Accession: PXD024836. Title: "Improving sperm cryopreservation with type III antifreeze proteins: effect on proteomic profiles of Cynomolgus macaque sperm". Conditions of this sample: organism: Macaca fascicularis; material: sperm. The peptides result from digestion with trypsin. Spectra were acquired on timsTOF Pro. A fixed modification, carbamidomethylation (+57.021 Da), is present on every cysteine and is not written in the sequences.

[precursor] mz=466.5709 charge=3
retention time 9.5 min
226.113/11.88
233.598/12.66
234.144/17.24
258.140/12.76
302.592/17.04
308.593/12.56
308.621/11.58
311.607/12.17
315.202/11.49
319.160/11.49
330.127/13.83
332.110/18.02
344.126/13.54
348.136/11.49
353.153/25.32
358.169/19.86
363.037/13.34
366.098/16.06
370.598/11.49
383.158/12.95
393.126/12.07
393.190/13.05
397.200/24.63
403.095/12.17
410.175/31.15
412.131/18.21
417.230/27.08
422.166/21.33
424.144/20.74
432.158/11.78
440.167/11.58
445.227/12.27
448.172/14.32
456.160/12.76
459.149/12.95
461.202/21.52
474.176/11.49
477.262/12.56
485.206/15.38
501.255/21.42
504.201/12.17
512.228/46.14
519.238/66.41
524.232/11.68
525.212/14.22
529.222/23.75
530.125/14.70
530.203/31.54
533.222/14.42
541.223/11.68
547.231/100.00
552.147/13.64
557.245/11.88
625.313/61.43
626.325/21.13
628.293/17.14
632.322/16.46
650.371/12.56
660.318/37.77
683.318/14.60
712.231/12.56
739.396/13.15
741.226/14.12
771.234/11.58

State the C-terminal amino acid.
The residue is lysine (K).

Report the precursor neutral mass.
1396.691 Da, where the mass equals 3 times (m/z − 1.00728).

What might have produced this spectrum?
TNHGHILLDYSK - secure

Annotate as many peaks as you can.
- 234.144: y2
- 397.200: y3
- 512.228: y4
- 625.313: y5
- 353.153: b3
- 410.175: b4
- 547.231: b5
- 660.318: b6
- 501.255: b9++
- 417.230: y7-H2O++
- 529.222: b5-H2O
- 530.203: b5-NH3
- 519.238: a5
- 632.322: a6
- 445.227: int HGHI

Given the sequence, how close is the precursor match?
Expected m/z 466.5772; deviation -13.6 ppm.

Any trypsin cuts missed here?
There are none.

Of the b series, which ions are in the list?
b3, b4, b5, b6 and b9.

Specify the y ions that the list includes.
y2, y3, y4 and y5.